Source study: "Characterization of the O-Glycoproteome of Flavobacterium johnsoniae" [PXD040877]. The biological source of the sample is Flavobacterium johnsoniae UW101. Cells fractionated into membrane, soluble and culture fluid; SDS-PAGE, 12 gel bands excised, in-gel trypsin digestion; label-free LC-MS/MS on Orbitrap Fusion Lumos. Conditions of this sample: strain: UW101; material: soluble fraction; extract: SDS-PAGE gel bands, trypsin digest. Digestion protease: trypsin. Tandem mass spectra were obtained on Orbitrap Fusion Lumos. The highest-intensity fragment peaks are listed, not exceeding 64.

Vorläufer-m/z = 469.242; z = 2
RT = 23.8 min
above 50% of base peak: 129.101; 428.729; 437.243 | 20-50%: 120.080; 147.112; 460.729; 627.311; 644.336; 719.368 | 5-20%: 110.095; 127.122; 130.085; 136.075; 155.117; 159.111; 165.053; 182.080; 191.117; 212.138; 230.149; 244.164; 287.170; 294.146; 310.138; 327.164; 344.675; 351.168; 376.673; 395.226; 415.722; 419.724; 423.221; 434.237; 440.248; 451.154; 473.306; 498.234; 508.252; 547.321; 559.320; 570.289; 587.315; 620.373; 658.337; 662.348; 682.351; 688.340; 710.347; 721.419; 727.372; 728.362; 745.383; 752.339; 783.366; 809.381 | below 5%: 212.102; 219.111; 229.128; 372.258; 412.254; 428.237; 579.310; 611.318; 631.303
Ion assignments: 120.080 imm(F); 127.122 a1; 129.101 y1-H2O; 130.085 y1-NH3; 147.112 y1; 155.117 b1; 212.138 b2; 230.149 y2-CH4SO; 287.170 y3-CH4SO; 294.146 y2; 310.138 b3-NH3; 327.164 b3; 351.168 y3; 412.254 a4; 423.221 b4-NH3; 434.237 y4-CH4SO; 437.243 parent-CH4SO²⁺; 440.248 b4; 460.729 parent-NH3²⁺; 498.234 y4; 547.321 y5-CH4SO; 559.320 a5; 570.289 b5-NH3; 587.315 b5; 611.318 y5; 627.311 b6-NH3; 644.336 b6; 662.348 y6-CH4SO; 719.368 y7-CH4SO; 727.372 b7-CH4SO; 783.366 y7
Proposed peptides: {"[+26.0157]-KGDLFGM[+15.9949]K": "90%"}
Mods: an acetaldehyde adduct on the N-terminus and oxidation on M7
Theoretical neutral mass: 936.4739 Da
Matched intensity: 59%
Protein: S1/P1 Nuclease (Fjoh_2882, A5FFX0)
Protein positions: 321-328
Taxon: Flavobacterium johnsoniae
Precursor neutral mass: 936.469 Da
Residues the ladder does not order: none